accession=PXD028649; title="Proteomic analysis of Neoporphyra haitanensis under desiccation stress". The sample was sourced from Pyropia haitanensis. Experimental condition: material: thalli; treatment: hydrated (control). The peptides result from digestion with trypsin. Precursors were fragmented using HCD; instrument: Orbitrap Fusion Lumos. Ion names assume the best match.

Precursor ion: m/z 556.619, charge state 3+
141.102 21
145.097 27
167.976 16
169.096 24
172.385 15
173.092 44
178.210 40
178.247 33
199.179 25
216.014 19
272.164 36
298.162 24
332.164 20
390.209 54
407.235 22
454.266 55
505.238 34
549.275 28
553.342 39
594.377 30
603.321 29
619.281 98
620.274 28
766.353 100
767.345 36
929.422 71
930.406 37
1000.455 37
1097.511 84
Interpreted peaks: y3 at 390.21 | y4 at 505.24 | y5 at 619.28 | y6 at 766.35 | y7 at 929.42 | y8 at 1000.46 | y9 at 1097.51 | b2 at 173.09 | b3 at 272.16 | b5-H2O at 454.27 | b6-H2O at 553.34 | a2 at 145.10 | PAY internal at 332.16
First choice: TAVVTVPAYFNDSQR
Reliability: 99%
PTMs: none
Formula: C74H114N20O24
Calculated mass: 1666.8315 Da
Observed mass: 1666.835 Da
Residues the ladder does not order: T1-A2, V4-V6, S13-R15